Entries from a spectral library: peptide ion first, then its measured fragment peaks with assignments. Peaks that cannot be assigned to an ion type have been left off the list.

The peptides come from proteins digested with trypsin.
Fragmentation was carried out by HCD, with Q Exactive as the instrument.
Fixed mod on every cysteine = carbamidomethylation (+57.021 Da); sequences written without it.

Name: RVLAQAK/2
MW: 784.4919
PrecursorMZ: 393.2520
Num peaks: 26
72.082 36 imm(V)
84.045 128 imm(Q-NH3)
84.081 999 imm(K-NH3)
86.097 229 imm(L/I)
101.072 210 imm(Q)
101.108 110 imm(K)
112.087 38 imm(R-NH3)
129.102 616 y1-H2O
130.086 171 y1-NH3
147.113 333 y1
200.139 56 y2-H2O
209.129 29 y4^2+
212.139 29 b4-NH3^2+
218.150 169 y2
239.146 29 b2-NH3
284.679 44 b5^2+
346.208 40 y3
369.264 38 b3
384.745 100 precursor-NH3^2+
417.247 30 y4
440.299 135 b4
540.365 39 a5
568.353 321 b5
611.400 121 a6
622.373 30 b6-NH3
639.394 92 b6
Probability correct: 0.90

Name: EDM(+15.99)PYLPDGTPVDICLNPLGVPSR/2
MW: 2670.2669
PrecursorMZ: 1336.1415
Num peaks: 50
233.128 71 int(PY-CO)
245.097 19 int(M(+15.99)P)
261.123 72 int(PY)
359.204 582 y3
371.156 27 int(PDGT)
374.102 160 b3-H2O
374.207 68 int(PYL)
392.112 145 b3
408.161 19 int(M(+15.99)PY)
458.273 44 y4
471.155 39 b4-H2O
489.166 18 b4
515.294 113 y5
521.243 25 int(M(+15.99)PYL)
523.183 20 int(DM(+15.99)PY)
567.276 22 int(PDGTPV)
586.287 24 int(PYLPD)
588.227 35 b5-CH4SO
624.233 59 a5
634.217 190 b5-H2O
652.228 171 b5
701.313 157 b6-CH4SO
725.431 255 y7
737.317 72 a6
747.301 64 b6-H2O
765.312 314 b6
839.474 91 y8
944.984 27 y18-H2O^2+
952.566 32 y9
953.988 138 y18^2+
1001.530 13 y19-H2O^2+
1010.534 52 y19^2+
1071.461 15 b10-CH4SO
1112.588 127 y10
1131.590 28 y21-H2O^2+
1135.459 53 b10
1140.588 93 y21^2+
1225.675 113 y11
1327.626 12 precursor-NH3^2+
1340.700 80 y12
1536.821 405 y14
1559.695 12 b14
1637.870 37 y15
1694.892 147 y16
1809.918 32 y17
1888.959 69 y18-H2O
1906.976 999 y18
1946.856 14 b17
2020.066 70 y19
2280.161 18 y21
Probability correct: 0.99